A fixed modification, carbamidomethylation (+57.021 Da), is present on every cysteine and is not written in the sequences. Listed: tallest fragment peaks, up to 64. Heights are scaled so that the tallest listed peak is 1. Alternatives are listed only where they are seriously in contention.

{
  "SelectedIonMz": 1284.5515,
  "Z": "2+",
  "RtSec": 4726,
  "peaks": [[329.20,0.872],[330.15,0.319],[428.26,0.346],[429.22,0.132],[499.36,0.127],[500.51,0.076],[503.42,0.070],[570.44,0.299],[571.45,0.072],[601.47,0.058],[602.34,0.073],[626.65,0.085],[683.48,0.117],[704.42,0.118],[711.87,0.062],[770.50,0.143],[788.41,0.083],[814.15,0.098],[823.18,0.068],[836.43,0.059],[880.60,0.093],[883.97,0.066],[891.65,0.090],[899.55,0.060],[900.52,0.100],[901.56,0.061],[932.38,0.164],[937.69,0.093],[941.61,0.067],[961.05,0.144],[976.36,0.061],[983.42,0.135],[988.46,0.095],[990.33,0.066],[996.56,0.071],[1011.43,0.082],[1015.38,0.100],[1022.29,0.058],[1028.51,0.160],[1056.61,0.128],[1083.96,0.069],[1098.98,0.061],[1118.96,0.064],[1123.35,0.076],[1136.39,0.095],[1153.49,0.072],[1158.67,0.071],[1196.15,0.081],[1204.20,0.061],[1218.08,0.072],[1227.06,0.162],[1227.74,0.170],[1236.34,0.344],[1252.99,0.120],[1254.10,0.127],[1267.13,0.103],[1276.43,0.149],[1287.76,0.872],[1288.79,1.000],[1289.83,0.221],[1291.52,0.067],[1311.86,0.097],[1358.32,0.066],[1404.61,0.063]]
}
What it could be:
#1 IMEETSGM[+15.9949]EEEEEEESIAAVPGR | 75%
#2 IM[+15.9949]EETSGMEEEEEEESIAAVPGR | 20%
Localization is not certain.
Protein match: Bromodomain adjacent to zinc finger domain protein 2A (BAZ2A, Q9UIF9); Neutral mass: 2567.088 Da
Marked peaks for the leading candidate: 329.20 = y3 | 428.26 = y4 | 499.36 = y5 | 570.44 = y6 | 683.48 = y7 | 770.50 = y8 | 899.55 = y9 | 1028.51 = y10 | 983.42 = y18²⁺ | 503.42 = b4 | 1153.49 = b10 | 996.56 = a9 | 429.22 = y4 iso1 | 571.45 = y6 iso1

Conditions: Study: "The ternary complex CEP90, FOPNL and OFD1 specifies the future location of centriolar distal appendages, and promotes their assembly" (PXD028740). This sample is of Homo sapiens origin. Experimental condition: strain: HEK293 Flp-In T-REx; material: centrosome-nucleus complexes; extract: streptavidin pull-down (BioID). Peptides were generated by digestion with trypsin. The instrument was Orbitrap Fusion, and the fragmentation method was CID. Fragment masses are of low resolution, good to about 0.5 m/z.